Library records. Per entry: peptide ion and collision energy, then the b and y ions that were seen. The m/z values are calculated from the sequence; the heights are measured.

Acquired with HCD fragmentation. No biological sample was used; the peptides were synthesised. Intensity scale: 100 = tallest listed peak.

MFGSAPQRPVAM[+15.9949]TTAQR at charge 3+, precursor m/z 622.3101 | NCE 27
175.119,2 [y1]
279.116,14 [b2]
336.138,5 [b3]
423.170,2 [b4]
494.207,3 [b5]
637.835,1 [y11 2+]
686.362,66 [y12 2+]
721.880,18 [y13 2+]
723.345,4 [y6]
765.396,12 [y14 2+]
793.907,100 [y15 2+]
845.906,2 [b16 2+]
867.441,26 [y16 2+]

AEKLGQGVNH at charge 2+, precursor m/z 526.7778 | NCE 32
156.077,69 [y1]
201.087,23 [b2]
270.120,41 [y2]
329.182,10 [b3]
426.210,25 [y4]
426.738,56 [y8 2+]
442.266,42 [b4]
491.259,9 [y9 2+]
554.268,7 [y5]
611.290,100 [y6]
724.374,83 [y7]
852.469,22 [y8]
897.479,15 [b9]

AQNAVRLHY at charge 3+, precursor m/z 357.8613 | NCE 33
182.081,96 [y1]
200.103,31 [b2]
294.666,10 [y4 2+]
314.146,12 [b3]
319.140,100 [y2]
344.200,12 [y5 2+]
379.719,37 [y6 2+]
432.224,21 [y3]
436.741,18 [y7 2+]
484.251,4 [b5]
588.325,69 [y4]
640.353,9 [b6]
687.394,85 [y5]
758.431,88 [y6]
872.474,30 [y7]

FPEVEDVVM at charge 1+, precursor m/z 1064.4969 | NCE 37
150.058,2 [y1]
245.128,63 [b2]
249.127,4 [y2]
374.171,100 [b3]
463.222,2 [y4]
473.239,20 [b4]
602.282,10 [b5]
717.309,41 [b6]
816.377,2 [b7]

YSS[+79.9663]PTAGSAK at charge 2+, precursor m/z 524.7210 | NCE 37
147.113,32 [y1]
218.150,12 [y2]
251.103,19 [b2]
305.182,17 [y3]
316.174,17 [y7 2+]
362.203,45 [y4]
433.241,55 [y5]
534.288,34 [y6]
631.341,100 [y7]
885.371,8 [y9]